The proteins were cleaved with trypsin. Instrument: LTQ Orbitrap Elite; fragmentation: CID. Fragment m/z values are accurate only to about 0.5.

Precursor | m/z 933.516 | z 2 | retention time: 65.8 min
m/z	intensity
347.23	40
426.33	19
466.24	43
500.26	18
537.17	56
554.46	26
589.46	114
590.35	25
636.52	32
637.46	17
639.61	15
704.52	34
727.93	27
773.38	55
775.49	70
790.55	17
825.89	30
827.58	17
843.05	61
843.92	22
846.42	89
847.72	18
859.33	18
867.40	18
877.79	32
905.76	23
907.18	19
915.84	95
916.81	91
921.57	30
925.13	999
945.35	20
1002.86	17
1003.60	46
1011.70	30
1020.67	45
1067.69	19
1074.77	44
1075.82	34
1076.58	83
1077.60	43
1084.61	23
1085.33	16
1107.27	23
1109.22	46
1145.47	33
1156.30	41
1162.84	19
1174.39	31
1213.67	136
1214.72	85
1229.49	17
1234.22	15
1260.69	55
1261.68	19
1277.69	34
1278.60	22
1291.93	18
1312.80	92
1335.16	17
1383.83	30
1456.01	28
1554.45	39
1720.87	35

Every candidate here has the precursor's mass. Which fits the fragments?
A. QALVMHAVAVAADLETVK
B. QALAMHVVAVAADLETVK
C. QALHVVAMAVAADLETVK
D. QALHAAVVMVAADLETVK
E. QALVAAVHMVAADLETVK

Which one? E, QALVAAVHMVAADLETVK. b and y ions matched to peaks: 12 for A, 12 for B, 11 for C, 14 for D and 18 for E.

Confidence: confident
Fragment assignments:
347.23 → y3
589.46 → y5
704.52 → y6
775.49 → y7
846.42 → y8
1076.58 → y10
1213.67 → y11
1312.80 → y12
1383.83 → y13
727.93 → y14^2+
554.46 → b6
790.55 → b8
921.57 → b9
1020.67 → b10
1277.69 → b13
1720.87 → y17-NH3
466.24 → b5-NH3
636.52 → b7-NH3
773.38 → b8-NH3
1003.60 → b10-NH3
1074.77 → b11-NH3
1260.69 → b13-NH3
590.35 → y5 isotope
637.46 → b7-NH3 isotope
1075.82 → b11-NH3 isotope
1077.60 → y10 isotope
1214.72 → y11 isotope
1261.68 → b13-NH3 isotope
1278.60 → b13 isotope